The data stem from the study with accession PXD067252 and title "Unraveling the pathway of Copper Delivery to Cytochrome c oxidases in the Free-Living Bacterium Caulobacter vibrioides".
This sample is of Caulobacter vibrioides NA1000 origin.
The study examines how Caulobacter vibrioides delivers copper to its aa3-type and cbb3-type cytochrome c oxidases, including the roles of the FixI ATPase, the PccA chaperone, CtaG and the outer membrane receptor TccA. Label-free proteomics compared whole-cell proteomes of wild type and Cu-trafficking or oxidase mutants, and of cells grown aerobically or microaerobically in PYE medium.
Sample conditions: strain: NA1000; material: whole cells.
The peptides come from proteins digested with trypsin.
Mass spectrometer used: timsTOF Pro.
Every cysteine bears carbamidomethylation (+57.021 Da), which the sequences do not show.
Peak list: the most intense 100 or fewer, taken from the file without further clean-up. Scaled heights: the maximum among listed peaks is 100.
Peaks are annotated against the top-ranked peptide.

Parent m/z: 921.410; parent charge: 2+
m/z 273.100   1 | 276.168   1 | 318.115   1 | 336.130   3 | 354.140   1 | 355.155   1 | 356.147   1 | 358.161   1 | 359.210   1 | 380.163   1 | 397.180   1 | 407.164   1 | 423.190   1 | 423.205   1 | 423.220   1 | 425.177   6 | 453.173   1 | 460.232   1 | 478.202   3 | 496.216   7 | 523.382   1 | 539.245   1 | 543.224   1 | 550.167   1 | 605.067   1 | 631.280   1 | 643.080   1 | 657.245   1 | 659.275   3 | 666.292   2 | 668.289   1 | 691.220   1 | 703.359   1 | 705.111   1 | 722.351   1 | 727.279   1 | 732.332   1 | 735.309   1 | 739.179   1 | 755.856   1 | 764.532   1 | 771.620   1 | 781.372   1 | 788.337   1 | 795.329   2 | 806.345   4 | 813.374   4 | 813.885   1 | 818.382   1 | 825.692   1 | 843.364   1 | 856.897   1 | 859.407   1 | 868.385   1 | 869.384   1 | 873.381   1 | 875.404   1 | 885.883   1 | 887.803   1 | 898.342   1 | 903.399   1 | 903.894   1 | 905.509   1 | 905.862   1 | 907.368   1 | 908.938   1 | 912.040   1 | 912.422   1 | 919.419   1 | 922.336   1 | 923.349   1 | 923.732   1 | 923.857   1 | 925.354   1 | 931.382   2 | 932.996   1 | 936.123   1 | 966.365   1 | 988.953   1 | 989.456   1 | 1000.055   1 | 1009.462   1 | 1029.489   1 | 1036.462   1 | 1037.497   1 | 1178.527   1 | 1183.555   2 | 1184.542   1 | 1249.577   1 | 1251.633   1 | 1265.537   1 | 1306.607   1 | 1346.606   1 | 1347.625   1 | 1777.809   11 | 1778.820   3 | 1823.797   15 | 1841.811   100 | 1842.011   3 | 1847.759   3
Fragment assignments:
y2	276.168
b3-H2O	336.130
b3	354.140
b4-H2O	407.164
y3	423.205
b4	425.177
b5-H2O	478.202
b5	496.216
a6	631.280
b6	659.275
y5	666.292
y13-CH4SO^2	781.372
b7-H2O	788.337
y6	795.329
b7	806.345
y13^2	813.374
y14^2	856.897
p-H2O^2	912.422
b8	919.419
b9-H2O	1029.489
y8	1036.462
y9	1183.555
y10	1346.606
p	1841.811
Possible sequences:
- ESHAAYFLQEQDM(+15.99)TR, probability 99%
Share of listed intensity explained: 63%; Cleavages seen: 12 of 14; Measured neutral mass: 1840.805 Da; Residues whose order the peaks leave open: Q11-D12, T14-R15